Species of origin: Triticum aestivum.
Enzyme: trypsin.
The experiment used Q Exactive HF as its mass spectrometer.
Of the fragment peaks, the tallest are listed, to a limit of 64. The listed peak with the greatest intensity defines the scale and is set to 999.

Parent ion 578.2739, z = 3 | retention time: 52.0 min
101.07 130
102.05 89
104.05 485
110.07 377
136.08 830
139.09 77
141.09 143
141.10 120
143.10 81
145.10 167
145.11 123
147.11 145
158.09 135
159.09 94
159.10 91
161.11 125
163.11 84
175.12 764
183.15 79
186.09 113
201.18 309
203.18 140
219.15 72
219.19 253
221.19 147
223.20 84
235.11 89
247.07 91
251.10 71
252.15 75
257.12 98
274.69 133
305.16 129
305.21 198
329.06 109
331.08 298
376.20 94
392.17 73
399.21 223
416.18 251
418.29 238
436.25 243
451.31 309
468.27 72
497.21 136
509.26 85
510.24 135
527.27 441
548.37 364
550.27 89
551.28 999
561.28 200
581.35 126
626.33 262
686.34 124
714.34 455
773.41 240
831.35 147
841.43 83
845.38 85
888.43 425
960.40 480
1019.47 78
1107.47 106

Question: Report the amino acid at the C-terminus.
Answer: Arginine, R.

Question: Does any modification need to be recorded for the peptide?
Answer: Affirmative: an iTRAQ 8-plex tag on the N-terminus.

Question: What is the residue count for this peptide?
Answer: A total of 11 residues.

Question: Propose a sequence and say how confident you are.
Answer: {"[+304.2054]-MDYMDFVQSHR": 0.99}

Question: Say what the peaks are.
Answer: 101.07 immonium Q; 104.05 immonium M; 110.07 immonium H; 136.08 immonium Y; 158.09 y(1)-NH3; 175.12 y(1); 247.07 MD internal; 305.16 y(5)-NH3++; 305.21 intact tag; 399.21 y(3); 436.25 b(1); 509.26 y(4)-H2O; 510.24 y(8)++; 527.27 y(4); 551.28 b(2); 626.33 y(5); 686.34 a(3); 714.34 b(3); 773.41 y(6); 845.38 b(4); 888.43 y(7); 960.40 b(5); 1019.47 y(8); 1107.47 b(6)

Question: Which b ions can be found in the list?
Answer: b1, b2, b3, b4, b5 and b6.

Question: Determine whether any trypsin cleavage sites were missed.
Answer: No site was missed.